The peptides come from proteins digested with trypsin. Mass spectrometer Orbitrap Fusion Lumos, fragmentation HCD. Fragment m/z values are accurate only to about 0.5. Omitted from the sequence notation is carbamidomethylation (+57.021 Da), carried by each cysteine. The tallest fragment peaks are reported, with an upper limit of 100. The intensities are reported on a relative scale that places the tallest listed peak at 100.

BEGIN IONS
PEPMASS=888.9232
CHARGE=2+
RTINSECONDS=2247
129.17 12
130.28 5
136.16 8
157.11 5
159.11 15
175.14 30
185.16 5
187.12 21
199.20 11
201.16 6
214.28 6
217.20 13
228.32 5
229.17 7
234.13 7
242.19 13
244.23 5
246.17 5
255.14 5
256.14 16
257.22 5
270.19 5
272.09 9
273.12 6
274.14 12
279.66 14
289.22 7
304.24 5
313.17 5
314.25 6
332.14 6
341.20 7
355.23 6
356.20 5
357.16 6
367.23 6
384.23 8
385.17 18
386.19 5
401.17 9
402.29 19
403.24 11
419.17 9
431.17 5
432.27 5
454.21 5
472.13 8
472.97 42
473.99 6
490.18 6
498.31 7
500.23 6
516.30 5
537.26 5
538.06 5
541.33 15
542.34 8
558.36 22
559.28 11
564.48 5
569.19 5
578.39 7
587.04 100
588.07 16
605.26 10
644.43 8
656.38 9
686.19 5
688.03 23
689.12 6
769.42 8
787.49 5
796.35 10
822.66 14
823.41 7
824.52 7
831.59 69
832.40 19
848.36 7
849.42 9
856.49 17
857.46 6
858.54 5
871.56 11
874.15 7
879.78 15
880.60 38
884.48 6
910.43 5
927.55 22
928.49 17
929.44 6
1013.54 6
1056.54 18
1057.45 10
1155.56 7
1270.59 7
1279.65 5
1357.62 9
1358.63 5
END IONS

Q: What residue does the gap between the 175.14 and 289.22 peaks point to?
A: The spacing of 114.08 matches asparagine (N), whose residue mass is 114.04.

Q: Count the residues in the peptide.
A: The peptide has 16 residues.

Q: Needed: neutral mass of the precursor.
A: 1775.832 Da; that is (m/z − 1.00728) times 2.

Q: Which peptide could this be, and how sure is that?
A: DASESDVEASLDRLNR [0.99]

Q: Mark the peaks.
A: 157.11 y1-H2O, 159.11 a2, 175.14 y1, 187.12 b2, 246.17 a3, 256.14 b3-H2O, 272.09 y2-NH3, 274.14 b3, 289.22 y2, 384.23 y3-H2O, 385.17 b4-H2O or y3-NH3, 402.29 y3, 472.13 b5-H2O, 472.97 y8^2, 490.18 b5, 541.33 y4-NH3, 558.36 y4, 559.28 y4+i, 587.04 y10^2, 605.26 b6, 644.43 y11^2, 656.38 y5-NH3, 686.19 b7-H2O, 688.03 y12^2, 769.42 y6-NH3, 822.66 y15-H2O^2, 831.59 y15^2, 856.49 y7-NH3, 857.46 y7-NH3+i, 879.78 prec-H2O^2, 927.55 y8-NH3, 1056.54 y9-NH3, 1057.45 y9-NH3+i, 1155.56 y10-NH3, 1270.59 y11-NH3, 1357.62 b13-H2O or y12-NH3

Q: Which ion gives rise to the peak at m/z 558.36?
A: m/z 558.36 = y4; the last 4 residues (RLNR), charge 1+.

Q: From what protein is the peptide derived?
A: Succinate dehydrogenase flavoprotein subunit (sdhA, P0AC43), residues 431 to 446.

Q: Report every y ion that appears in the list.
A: y1, y2, y3, y4, y8, y10, y11, y12 and y15.

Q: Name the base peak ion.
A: m/z 587.04: y10^2, the last 10 residues (VEASLDRLNR), charge 2+.